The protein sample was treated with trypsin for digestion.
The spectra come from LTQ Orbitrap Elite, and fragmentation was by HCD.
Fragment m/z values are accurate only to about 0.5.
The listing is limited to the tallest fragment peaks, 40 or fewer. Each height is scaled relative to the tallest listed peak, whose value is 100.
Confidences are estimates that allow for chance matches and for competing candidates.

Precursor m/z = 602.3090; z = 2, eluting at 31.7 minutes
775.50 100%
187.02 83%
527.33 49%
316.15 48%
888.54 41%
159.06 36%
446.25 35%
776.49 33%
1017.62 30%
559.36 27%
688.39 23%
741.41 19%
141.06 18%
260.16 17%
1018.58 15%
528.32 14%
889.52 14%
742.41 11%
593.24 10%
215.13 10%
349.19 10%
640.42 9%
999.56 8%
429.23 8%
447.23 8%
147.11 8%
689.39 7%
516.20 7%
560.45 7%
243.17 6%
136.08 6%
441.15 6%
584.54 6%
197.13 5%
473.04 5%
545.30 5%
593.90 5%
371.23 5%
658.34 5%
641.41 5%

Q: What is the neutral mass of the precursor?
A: The expression (m/z − 1.00728) × 2 evaluates to 1202.603 Da.

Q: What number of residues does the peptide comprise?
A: Residues: 11.

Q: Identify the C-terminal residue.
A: Lysine, i.e. K.

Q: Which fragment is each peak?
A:
147.11	y1
260.16	y2
446.25	y4
559.36	y5
688.39	y6
775.50	y7
888.54	y8
1017.62	y9
187.02	b2
316.15	b3
429.23	b4
516.20	b5
243.17	y2-NH3
371.23	y3-H2O
999.56	y9-H2O
159.06	a2
593.24	precursor-H2O++
447.23	y4 13C
560.45	y5 13C
689.39	y6 13C
776.49	y7 13C
889.52	y8 13C
1018.58	y9 13C

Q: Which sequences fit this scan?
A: GEELSEIGELK (0.99)

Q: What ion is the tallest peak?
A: The annotation at m/z 775.50 is y7, which stands for the last 7 residues (SEIGELK), charge 1+.